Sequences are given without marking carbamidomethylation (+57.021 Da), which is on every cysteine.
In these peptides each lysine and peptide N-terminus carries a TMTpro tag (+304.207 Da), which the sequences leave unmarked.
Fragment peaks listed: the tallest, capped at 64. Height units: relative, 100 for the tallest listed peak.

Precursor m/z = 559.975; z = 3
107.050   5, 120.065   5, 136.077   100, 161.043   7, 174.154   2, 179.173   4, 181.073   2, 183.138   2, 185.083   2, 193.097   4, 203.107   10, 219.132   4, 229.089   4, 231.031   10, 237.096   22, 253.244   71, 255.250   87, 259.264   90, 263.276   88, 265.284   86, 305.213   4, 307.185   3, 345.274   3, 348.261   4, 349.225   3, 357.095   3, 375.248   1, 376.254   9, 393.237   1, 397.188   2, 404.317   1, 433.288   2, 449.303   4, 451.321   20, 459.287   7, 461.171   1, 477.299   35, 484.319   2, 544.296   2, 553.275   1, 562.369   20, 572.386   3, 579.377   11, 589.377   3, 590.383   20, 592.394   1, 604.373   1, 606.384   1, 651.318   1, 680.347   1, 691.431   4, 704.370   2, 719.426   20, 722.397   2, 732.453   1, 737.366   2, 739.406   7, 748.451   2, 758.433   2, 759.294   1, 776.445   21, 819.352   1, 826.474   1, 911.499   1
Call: ATIEGYCQK [almost certain]
Formula: C61[13C]14H122N14[15N]4O22S | Bonds covered: 8 of 8 | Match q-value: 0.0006 | Species: Cricetulus griseus | Residues the ladder does not order: none
Fragment matches: [(451.321, "y1"), (579.377, "y2"), (739.406, "y3"), (376.254, "b1"), (477.299, "b2"), (590.383, "b3"), (719.426, "b4"), (776.445, "b5"), (459.287, "b2-H2O"), (758.433, "b5-H2O"), (348.261, "a1"), (449.303, "a2"), (691.431, "a4"), (748.451, "a5"), (136.077, "imm Y"), (305.213, "tag ion")]

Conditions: Sample: Cricetulus griseus. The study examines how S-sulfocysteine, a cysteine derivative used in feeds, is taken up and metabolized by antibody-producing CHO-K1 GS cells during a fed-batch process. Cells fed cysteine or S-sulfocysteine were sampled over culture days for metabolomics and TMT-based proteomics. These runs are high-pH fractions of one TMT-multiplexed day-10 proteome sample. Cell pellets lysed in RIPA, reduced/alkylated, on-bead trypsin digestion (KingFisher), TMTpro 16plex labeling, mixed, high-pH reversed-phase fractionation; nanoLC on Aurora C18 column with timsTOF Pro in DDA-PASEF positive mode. Sample details: run type: fraction series; strain: CHO-K1 GS; material: cells; extract: tryptic peptides, high pH reversed-phase fraction; fraction: fraction 2. The protein sample was treated with trypsin for digestion. Acquisition was done on timsTOF Pro.